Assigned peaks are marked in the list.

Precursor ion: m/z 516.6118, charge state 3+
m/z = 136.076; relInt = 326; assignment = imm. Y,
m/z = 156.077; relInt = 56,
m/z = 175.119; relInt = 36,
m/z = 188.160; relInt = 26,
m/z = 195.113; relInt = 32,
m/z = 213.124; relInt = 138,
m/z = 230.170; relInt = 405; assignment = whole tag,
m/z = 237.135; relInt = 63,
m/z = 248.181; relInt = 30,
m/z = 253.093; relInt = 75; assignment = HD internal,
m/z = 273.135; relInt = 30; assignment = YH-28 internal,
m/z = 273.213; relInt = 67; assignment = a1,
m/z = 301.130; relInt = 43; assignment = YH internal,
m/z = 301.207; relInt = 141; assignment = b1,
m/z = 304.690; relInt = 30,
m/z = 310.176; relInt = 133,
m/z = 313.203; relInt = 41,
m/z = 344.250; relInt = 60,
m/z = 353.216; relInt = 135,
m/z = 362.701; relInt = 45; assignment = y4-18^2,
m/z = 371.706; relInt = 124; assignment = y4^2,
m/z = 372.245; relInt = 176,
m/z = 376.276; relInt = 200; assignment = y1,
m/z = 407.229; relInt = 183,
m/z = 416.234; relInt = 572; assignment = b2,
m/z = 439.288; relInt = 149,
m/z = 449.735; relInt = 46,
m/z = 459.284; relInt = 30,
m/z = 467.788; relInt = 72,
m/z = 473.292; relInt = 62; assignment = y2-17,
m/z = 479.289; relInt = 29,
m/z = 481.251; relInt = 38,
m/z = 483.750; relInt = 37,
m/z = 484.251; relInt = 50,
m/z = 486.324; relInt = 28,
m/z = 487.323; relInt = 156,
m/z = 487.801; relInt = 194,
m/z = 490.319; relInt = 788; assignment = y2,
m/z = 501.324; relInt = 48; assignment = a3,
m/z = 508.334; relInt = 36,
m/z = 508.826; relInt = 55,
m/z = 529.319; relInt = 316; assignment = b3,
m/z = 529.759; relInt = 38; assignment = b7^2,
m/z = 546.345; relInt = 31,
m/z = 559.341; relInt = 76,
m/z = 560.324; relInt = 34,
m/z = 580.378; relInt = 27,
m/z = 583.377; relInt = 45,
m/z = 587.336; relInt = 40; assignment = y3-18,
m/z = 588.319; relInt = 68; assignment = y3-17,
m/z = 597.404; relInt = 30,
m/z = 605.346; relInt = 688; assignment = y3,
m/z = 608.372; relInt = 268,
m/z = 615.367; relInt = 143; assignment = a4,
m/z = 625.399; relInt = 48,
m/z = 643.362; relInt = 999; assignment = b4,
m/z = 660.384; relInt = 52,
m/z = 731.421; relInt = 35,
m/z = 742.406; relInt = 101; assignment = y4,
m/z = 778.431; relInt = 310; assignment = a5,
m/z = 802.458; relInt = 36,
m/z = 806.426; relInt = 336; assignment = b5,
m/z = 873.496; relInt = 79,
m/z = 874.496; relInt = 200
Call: (tmt)-ADINYHDNK(tmt) (99%)
Molecular formula: C62[13C]8H108N16[15N]2O21 | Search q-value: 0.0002 | Observed mass: 1546.814 Da

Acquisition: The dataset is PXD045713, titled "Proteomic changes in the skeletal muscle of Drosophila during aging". This sample is of Drosophila melanogaster origin. Sample details: run type: fraction series; strain: w1118; material: thorax (skeletal muscle), male; mixed conditions: age 1 week and 8 weeks; fraction: 9. Enzyme used for proteolysis: trypsin. Run on Orbitrap Fusion, fragmented with HCD.